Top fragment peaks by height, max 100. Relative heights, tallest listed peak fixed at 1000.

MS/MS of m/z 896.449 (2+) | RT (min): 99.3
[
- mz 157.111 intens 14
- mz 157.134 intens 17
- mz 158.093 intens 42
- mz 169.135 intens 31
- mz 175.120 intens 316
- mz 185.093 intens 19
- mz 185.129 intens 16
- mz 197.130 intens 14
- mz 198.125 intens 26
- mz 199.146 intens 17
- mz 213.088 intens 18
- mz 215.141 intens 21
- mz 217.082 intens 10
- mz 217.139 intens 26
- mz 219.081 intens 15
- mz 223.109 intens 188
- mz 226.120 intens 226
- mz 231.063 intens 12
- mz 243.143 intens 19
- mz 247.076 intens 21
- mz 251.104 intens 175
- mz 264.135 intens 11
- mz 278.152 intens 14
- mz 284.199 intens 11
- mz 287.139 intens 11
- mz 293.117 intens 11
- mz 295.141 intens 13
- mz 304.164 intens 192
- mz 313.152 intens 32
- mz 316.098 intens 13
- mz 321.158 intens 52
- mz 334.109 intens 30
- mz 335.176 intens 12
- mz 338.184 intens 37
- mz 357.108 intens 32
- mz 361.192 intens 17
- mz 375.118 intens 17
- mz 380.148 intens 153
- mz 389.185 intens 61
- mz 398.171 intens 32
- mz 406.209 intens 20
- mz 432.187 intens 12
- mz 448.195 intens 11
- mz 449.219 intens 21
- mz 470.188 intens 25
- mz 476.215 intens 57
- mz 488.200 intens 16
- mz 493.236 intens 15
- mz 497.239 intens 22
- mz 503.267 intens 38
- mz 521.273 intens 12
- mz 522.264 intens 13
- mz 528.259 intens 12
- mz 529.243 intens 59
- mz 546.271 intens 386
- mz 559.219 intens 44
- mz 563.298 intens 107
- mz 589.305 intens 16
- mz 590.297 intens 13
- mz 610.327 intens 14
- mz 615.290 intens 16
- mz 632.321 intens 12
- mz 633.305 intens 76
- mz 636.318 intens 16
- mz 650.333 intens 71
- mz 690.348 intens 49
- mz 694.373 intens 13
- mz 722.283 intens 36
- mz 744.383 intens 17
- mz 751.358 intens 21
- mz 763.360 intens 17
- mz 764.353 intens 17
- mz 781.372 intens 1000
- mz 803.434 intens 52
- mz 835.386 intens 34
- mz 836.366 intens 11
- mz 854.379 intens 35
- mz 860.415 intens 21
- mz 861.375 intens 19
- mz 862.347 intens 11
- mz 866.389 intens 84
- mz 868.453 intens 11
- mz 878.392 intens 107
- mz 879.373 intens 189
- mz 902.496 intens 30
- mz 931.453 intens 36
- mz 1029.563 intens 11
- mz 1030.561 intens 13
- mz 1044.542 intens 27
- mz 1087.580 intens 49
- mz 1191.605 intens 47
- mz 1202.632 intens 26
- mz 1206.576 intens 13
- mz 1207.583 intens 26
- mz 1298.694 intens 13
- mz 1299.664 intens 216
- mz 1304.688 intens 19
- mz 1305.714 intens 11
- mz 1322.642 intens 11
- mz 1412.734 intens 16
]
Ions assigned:
* 231.063 = b2
* 357.108 = b4-H2O
* 375.118 = b4
* 470.188 = b5-H2O
* 488.200 = b5
* 860.415 = y7
* 931.453 = y8
* 1044.542 = y9
* 1191.605 = y10
* 1304.688 = y11
Top candidate: DDGSLIFIANQDENIK, probability 90%
Modifications: none; Theoretical neutral mass: 1790.8687 Da; Backbone bonds with an ion: 7 of 15; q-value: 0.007; Source protein: Eukaryotic translation initiation factor 3 subunit K (Q1HPS4); Position in protein: 183-198; Organism: Bombyx mori; Observed mass: 1790.883 Da

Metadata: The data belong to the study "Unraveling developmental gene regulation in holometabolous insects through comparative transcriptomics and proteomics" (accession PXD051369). Sample species: Bombyx mori. Sample conditions: material: whole animal; time: egg, freshly laid (white); stage: egg. Proteolysis was carried out with trypsin. Which instrument and fragmentation? Orbitrap Exploris 480 and HCD.